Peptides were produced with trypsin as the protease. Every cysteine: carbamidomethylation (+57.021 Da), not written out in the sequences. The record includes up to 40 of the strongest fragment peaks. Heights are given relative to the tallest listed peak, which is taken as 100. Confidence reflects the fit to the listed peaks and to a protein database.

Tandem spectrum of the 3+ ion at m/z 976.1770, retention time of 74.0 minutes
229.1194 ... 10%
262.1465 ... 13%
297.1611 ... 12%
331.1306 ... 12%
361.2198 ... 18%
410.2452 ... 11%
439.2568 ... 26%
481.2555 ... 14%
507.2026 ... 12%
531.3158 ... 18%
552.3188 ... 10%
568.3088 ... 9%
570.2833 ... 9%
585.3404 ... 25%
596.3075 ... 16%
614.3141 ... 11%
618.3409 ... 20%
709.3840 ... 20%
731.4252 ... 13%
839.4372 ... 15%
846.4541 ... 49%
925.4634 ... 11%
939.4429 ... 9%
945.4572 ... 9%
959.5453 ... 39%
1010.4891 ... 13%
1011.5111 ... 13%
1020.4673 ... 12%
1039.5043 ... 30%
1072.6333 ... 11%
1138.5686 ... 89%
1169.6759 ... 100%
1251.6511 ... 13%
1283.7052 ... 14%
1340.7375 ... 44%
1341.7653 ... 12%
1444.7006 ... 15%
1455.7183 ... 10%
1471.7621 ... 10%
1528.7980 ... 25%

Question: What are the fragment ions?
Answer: b2 at 229.1194 | internal PLLD at 439.2568 | y5 at 531.3158 | a6 at 568.3088 | y11^2 at 585.3404 | b6 at 596.3075 | y6 at 618.3409 | b7 at 709.3840 | y7 at 731.4252 | y8 at 846.4541 | b9 at 925.4634 | y9 at 959.5453 | a10 at 1011.5111 | b10 at 1039.5043 | y10 at 1072.6333 | b11 at 1138.5686 | y11 at 1169.6759 | b12 at 1251.6511 | y12 at 1283.7052 | y13 at 1340.7375 | y14 at 1471.7621 | y15 at 1528.7980

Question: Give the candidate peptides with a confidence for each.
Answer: VEAPQALSENVLFGMGNPLLDISAVVDK, probability 99%

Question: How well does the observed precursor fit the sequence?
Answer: -2.3 ppm, based on a calculated m/z of 976.1792.

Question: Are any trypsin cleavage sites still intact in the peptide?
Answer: Count: 0.